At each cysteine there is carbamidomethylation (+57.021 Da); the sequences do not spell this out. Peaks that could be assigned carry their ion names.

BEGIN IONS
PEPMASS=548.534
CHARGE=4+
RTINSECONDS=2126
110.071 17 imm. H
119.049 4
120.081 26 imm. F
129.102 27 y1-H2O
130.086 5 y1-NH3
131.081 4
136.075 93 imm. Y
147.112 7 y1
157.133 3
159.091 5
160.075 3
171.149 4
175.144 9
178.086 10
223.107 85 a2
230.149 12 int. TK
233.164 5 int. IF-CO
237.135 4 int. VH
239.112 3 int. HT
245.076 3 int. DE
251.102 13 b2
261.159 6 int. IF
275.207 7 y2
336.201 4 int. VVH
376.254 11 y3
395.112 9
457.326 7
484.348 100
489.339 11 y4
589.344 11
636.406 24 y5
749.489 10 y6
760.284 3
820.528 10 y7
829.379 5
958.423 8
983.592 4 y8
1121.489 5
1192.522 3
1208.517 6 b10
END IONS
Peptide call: SYVVHTNYDEYAIFLTKK
Confidence in the match: 0.99
Other candidates: nothing close
Modified residues: none
Taxon: Homo sapiens
Neutral mass: 2190.107 Da
Order not fixed by the main ion series: S1-Y2, V3-E10

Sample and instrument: Taxonomy: Homo sapiens. Recorded for this sample: material: urine; clinical group: healthy; extract: protein fraction (ultrafiltration retentate, digested); fraction: fraction 7-9; method: LC-MS/MS, Q Exactive. Peptide fragmentation: HCD.